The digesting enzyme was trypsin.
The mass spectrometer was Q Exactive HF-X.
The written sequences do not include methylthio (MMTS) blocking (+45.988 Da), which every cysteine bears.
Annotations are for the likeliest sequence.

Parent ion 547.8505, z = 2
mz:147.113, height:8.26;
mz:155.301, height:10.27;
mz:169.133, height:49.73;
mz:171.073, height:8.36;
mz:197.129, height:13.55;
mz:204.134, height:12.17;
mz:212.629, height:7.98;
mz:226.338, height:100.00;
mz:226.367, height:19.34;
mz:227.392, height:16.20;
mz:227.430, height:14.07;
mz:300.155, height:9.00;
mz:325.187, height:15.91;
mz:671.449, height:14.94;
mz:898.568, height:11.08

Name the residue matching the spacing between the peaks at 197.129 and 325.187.
Difference 128.058, in line with glutamine (Q) (residue mass 128.059).

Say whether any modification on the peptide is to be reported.
Negative.

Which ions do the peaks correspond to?
147.11 = y1 +K, 204.13 = y2 +G, 671.45 = y7, 898.57 = y9 +QV, 197.13 = b2 +PV, 325.19 = b3 +Q, 169.13 = a2

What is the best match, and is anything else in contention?
1. PVQVIGALIGK	99%

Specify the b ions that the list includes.
b2 and b3.

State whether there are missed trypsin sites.
It has none.

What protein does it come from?
COP9 signalosome complex subunit 6 (COPS6, Q7L5N1), residues 65 to 75.

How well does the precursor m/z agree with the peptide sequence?
The calculated m/z comes out at 547.8502, for an error of +0.5 ppm.